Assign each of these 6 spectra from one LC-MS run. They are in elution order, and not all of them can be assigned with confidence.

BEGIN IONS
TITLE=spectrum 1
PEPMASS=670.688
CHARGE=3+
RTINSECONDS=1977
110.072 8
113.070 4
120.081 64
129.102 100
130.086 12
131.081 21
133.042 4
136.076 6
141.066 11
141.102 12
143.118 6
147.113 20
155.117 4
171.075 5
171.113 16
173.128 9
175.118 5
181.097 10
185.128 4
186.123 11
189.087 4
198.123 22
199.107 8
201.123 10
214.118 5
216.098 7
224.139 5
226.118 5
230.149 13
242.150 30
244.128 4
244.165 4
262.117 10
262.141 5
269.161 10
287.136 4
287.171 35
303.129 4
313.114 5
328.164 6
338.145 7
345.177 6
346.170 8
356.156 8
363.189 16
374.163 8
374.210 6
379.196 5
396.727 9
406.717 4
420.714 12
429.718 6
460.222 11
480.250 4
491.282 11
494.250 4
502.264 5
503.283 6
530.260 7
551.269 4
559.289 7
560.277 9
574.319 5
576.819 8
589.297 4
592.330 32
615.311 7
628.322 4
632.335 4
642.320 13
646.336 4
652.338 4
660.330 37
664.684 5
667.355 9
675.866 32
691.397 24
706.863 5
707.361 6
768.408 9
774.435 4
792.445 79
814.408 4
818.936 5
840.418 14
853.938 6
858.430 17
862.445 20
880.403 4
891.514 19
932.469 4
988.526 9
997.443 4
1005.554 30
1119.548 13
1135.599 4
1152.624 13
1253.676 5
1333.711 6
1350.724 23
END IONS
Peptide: [Carbamidomethyl]-TKSTGGAPTFNVTVTKTDK (70%)
Peaks accounted for: 129.102 y1-H2O+ | 792.445 y7+ | 120.081 F immonium | 660.330 b7+ | 287.171 b2+ | 675.866 y12++ | 592.330 y5+ | 1005.554 y9+ | 691.397 y6+ | 1350.724 y12+ | 131.081 a1+ | 147.113 y1+ | 862.445 y17++ | 891.514 y8+ | 858.430 b9+ | 171.113 internal PT-CO | 363.189 y3+ | 840.418 b9-H2O+ | 642.320 b7-H2O+ | 230.149 internal TK | 1152.624 y10+ | 1119.548 b11+ | 130.086 y1-NH3+ | 420.714 b9-H2O++ | 460.222 internal PTFN | 491.282 y4+ | 186.123 internal NV-CO | 269.161 b2-H2O+ | 262.117 internal FN | 201.123 internal VT | 181.097 internal PT-H2O | 173.128 internal VT-CO | 667.355 y12-NH3++ | 560.277 b11++ | 768.408 y15++ | 988.526 y9-NH3+ | 396.727 y7++ | 199.107 internal PT | 576.819 y10++ | 216.098 internal TGG | 559.289 internal PTFNV | 503.283 y9++ | 429.718 b9++ | 345.177 y3-H2O+ | 853.938 y17-NH3++ | 1333.711 y12-NH3+ | 379.196 b8++ | 818.936 y16++ | 574.319 y5-H2O+ | 262.141 y2+ | 1253.676 y11+ | 214.118 internal NV | 171.075 internal ST-H2O | 664.684 precursor-H2O+++ | 226.118 internal GAP | 1135.599 y10-NH3+ | 551.269 b11-H2O++ | 774.435 y7-H2O+ | 494.250 b10-H2O++ | 303.129 internal STGG | 287.136 internal TGGA | 632.335 a7+ | 189.087 internal ST | 932.469 b18++ | 589.297 b6+ | 244.128 y2-H2O+

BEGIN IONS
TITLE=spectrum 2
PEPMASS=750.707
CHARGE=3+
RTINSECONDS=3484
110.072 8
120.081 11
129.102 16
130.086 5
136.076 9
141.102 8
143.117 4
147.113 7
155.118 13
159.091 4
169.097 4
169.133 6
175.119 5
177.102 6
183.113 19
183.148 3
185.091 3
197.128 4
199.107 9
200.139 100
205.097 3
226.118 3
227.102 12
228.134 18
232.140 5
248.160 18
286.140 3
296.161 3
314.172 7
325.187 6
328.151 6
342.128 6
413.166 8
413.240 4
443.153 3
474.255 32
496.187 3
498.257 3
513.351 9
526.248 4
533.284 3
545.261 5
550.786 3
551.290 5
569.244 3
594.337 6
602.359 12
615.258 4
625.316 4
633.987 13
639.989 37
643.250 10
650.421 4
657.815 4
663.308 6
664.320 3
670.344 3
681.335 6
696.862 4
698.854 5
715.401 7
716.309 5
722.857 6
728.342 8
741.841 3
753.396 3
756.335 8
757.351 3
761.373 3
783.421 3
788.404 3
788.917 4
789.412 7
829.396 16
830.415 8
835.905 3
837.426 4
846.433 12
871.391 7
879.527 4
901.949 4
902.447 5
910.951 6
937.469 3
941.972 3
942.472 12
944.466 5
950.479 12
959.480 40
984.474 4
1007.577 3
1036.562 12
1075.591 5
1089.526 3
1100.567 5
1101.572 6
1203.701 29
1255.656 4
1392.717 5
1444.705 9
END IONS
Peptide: NLPEDAIHTM[Carbamidomethyl]IENLQPETK (20%) / NLPEDAIH[Carbamidomethyl]TMIENLQPETK (15%)
The doubt is over which residue is modified.
Peaks accounted for (top candidate): 200.139 a2+ | 474.255 y4+ | 228.134 b2+ | 248.160 y2+ | 129.102 y1-H2O+ | 413.166 internal PEDA | 110.072 H immonium | 715.401 y6+ | 147.113 y1+ | 663.308 internal PEDAIH | 342.128 internal PED | 325.187 b3+ | 328.151 internal PET | 130.086 y1-NH3+ | 526.248 internal PEDAI

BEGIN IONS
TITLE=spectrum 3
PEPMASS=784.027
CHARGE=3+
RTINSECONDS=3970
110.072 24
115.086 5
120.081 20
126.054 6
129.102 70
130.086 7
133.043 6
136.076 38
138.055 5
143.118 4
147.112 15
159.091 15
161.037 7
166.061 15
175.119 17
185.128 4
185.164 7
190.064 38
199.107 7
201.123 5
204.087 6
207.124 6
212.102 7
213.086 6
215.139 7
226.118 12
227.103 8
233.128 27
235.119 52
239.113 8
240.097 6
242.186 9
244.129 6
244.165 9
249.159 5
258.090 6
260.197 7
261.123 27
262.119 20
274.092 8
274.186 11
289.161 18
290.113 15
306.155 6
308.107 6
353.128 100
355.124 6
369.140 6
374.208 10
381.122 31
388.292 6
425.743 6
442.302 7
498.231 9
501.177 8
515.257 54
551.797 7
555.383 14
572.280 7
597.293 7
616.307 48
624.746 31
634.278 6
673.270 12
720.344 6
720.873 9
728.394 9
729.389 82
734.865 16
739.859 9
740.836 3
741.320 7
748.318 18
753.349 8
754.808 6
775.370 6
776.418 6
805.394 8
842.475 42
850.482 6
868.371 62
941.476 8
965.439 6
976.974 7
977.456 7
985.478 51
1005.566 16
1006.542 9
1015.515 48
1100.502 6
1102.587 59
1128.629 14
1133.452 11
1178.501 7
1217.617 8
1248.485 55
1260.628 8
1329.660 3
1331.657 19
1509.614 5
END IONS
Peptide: [Carbamidomethyl]-C[Carbamidomethyl]YPRNPC[Carbamidomethyl]QDPYILTPENR (60%)
Peaks accounted for: 353.128 a2+ | 729.389 y6+ | 1102.587 y9+ | 1248.485 b9+ | 515.257 y4+ | 985.478 y16++ | 616.307 y5+ | 842.475 y7+ | 136.076 Y immonium | 190.064 a1+ | 624.746 b9++ | 381.122 b2+ | 233.128 internal YP-CO | 261.123 internal YP | 289.161 y2+ | 748.318 b5+ | 175.119 y1+ | 673.270 b10++ | 1133.452 b8+ | 374.208 internal PYI | 498.231 y4-NH3+ | 227.103 internal PE | 753.349 y12++ | 1217.617 y10+ | 501.177 internal PC[Carbamidomethyl]QD | 551.797 y9++ | 976.974 y16-NH3++ | 199.107 internal TP | 212.102 internal NP | 215.139 internal LT | 133.043 C(cam) immonium | 634.278 b4+ | 754.808 b11++ | 213.086 internal DP | 258.090 internal PC[Carbamidomethyl]

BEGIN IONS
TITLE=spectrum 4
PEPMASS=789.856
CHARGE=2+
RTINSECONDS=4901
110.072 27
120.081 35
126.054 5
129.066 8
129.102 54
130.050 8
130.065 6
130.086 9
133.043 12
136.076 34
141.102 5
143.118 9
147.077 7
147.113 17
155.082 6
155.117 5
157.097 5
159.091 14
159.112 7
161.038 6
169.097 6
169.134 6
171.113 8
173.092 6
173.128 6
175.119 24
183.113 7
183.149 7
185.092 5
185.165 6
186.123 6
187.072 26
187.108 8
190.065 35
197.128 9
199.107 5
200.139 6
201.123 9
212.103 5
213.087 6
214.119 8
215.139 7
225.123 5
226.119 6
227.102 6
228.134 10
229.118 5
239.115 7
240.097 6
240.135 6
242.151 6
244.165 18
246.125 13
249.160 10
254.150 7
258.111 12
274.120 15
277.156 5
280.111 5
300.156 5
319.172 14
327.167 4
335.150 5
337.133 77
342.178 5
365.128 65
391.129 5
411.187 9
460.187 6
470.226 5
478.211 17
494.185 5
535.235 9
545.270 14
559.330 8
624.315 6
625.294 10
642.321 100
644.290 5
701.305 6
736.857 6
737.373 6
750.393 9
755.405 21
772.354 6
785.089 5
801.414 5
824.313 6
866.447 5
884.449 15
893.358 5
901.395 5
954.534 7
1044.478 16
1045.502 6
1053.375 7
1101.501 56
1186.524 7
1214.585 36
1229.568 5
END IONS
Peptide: [Carbamidomethyl]-C[Carbamidomethyl]FLGC[Carbamidomethyl]ELPPEGSR (70%)
Peaks accounted for: 642.321 y6+ | 337.133 a2+ | 365.128 b2+ | 1101.501 y10+ | 1214.585 y11+ | 190.065 a1+ | 120.081 F immonium | 187.072 internal EG | 175.119 y1+ | 755.405 y7+ | 478.211 b3+ | 1044.478 y9+ | 884.449 y8+ | 545.270 y5+ | 319.172 y3+ | 133.043 C(cam) immonium | 625.294 y6-NH3+ | 535.235 b4+ | 143.118 internal LG-CO | 171.113 internal LG | 227.102 internal PE | 824.313 b6+ | 460.187 internal LGC[Carbamidomethyl]E | 624.315 y6-H2O+ | 199.107 internal PE-CO

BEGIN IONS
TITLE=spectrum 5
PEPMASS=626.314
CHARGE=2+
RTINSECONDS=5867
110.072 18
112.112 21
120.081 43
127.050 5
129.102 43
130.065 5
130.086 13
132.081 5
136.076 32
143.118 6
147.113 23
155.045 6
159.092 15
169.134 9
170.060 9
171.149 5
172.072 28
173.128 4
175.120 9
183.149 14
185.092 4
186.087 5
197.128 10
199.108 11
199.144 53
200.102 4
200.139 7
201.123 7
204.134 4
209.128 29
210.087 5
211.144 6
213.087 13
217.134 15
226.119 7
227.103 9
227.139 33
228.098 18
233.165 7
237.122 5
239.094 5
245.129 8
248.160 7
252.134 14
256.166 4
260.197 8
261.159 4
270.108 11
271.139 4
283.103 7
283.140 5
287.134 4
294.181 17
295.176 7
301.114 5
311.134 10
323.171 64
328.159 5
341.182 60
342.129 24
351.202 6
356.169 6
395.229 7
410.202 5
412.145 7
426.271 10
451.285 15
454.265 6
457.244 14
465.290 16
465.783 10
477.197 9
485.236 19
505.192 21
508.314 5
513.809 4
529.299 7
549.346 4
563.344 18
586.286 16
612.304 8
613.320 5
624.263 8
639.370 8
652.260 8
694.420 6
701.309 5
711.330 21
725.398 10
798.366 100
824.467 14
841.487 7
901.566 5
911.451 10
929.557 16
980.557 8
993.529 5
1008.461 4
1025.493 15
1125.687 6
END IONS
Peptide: [Delta:H(2)C(2)]-ISNIPDEYFK (90%)
Peaks accounted for: 798.366 y6+ | 323.171 b3-H2O+ | 341.182 b3+ | 199.144 a2+ | 129.102 y1-H2O+ | 120.081 F immonium | 227.139 b2+ | 136.076 Y immonium | 209.128 b2-H2O+ | 342.129 internal PDE | 147.113 y1+ | 112.112 a1+ | 505.192 internal PDEY | 294.181 y2+ | 586.286 y4+ | 1025.493 y8+ | 183.149 internal IP-CO | 457.244 y3+ | 130.086 y1-NH3+ | 213.087 internal PD | 911.451 y7+ | 426.271 a4+ | 652.260 internal PDEYF | 454.265 b4+ | 211.144 internal IP | 701.309 y5+ | 185.092 internal PD-CO | 1008.461 y8-NH3+

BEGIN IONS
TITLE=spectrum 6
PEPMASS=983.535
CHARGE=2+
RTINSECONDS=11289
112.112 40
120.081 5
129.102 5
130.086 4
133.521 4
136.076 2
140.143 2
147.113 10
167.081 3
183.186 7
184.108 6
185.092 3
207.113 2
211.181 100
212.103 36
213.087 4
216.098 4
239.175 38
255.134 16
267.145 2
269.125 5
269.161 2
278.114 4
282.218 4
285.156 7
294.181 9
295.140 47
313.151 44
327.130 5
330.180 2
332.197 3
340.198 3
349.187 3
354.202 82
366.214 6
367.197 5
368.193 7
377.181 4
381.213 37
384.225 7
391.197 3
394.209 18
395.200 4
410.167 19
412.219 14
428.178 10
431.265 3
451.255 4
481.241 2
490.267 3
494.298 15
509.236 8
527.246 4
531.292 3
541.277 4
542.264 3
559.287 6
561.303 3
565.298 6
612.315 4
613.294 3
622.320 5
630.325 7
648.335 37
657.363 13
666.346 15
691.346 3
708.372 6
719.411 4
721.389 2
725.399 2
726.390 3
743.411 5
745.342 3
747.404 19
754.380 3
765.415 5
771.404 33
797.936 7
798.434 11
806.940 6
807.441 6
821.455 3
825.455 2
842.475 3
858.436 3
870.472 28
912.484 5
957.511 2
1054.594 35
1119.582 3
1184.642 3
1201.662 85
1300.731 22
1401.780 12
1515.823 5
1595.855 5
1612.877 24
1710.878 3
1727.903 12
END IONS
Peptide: [Delta:H(2)C(2)]-VLDPNTVFALVNYISFK (90%)
Peaks accounted for: 211.181 a2+ | 1201.662 y10+ | 354.202 b3+ | 295.140 internal PNT-H2O | 313.151 internal PNT | 239.175 b2+ | 381.213 y3+ | 648.335 b6-H2O+ | 212.103 internal PN | 1054.594 y9+ | 771.404 y6+ | 870.472 y7+ | 1612.877 y14+ | 1300.731 y11+ | 747.404 b7-H2O+ | 666.346 b6+ | 494.298 y4+ | 412.219 internal PNTV | 657.363 y5+ | 1401.780 y12+ | 1727.903 y15+ | 798.434 y14-NH3++ | 147.113 y1+ | 428.178 internal DPNT | 294.181 y2+ | 797.936 y14-H2O++ | 630.325 internal PNTVFA | 807.441 y14++ 13C | 559.287 internal PNTVF | 184.108 internal PN-CO | 806.940 y14++ | 565.298 b5+ | 1515.823 y13+ | 1595.855 y14-NH3+ | 327.130 internal DPN | 912.484 b8+ | 765.415 b7+ | 120.081 F immonium | 129.102 y1-H2O+ | 377.181 internal VNY | 216.098 internal NT | 278.114 internal NY | 451.255 b4+ | 213.087 internal DP | 130.086 y1-NH3+ | 490.267 internal LVNY | 391.197 internal NYI | 431.265 internal VFAL | 1710.878 y15-NH3+ | 185.092 internal DP-CO | 332.197 internal FAL | 754.380 y6-NH3+ | 1184.642 y10-NH3+ | 136.076 Y immonium

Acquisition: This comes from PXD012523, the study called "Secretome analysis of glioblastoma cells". The sample was obtained from Homo sapiens. The study asks which proteins glioblastoma cells secrete under hypoxia in a PERK-dependent way. Conditioned serum-free media from LN308 cells were collected after 72 h under hypoxia or normoxia, with or without the PERK inhibitor GSK2606414, and analysed by label-free shotgun proteomics. The proteins had been digested by trypsin. Acquisition details: instrument Q Exactive, fragmentation HCD.